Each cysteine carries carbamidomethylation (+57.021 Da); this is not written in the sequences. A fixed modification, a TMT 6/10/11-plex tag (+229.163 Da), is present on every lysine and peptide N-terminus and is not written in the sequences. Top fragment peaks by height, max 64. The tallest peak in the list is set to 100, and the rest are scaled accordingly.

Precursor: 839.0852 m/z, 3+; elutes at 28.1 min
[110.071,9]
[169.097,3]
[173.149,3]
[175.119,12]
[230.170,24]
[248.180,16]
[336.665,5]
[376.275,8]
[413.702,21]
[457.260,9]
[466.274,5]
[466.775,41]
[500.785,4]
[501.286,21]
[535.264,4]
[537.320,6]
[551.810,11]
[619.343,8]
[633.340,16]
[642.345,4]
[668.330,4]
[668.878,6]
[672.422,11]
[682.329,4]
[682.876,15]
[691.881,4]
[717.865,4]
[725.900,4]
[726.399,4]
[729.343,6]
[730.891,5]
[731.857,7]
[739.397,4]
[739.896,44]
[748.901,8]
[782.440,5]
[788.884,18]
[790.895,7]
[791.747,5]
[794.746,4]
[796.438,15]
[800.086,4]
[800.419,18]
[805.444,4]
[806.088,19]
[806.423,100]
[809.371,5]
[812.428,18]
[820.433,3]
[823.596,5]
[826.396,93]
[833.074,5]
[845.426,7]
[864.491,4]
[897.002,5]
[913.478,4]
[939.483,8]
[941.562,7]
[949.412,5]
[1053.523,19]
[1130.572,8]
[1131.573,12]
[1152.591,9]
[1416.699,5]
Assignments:
175.119	y1 +R
535.264	y4 +QMT
336.665	y5++ +H
729.343	y6 +G
826.396	y7 +P
413.702	y7++
939.483	y8 +I
1053.523	y9 +N
1152.591	y10 +V
1416.699	y12 +TY
466.775	b4++
682.329	b7++ +S[Phospho]TY
731.857	b8++ +V
788.884	b9++ +N
845.426	b10++ +I
809.371	y7-NH3
501.286	b5-H3PO4++
551.810	b6-H3PO4++
633.340	b7-H3PO4++
682.876	b8-H3PO4++
739.896	b9-H3PO4++
796.438	b10-H3PO4++
806.423	p-H3PO4+++
833.074	p-H2O+++
110.071	H immonium
230.170	intact tag
Peptide: EKTDS[Phospho]TYVNIPGHQMTR [very high]
Theoretical neutral mass: 2514.2344 Da
Precursor error: -0.2 ppm
Explained intensity: 67%
Bonds covered: 10 of 16
Protein match: Uncharacterized protein isoform X1 (zgc:198329, A0AC58HGS0)
Organism: Danio rerio
Observed mass: 2514.234 Da
Order not fixed by the main ion series: E1-D4, T6-Y7, Q14-T16

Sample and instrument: Origin (species): Danio rerio. Sample details: material: liver; extract: IMAC phosphopeptide enrichment; tmt mix: wild type and elovl6 knockout livers. Digestion was done with trypsin. Fragmentation was carried out by HCD, with Q Exactive Plus as the instrument.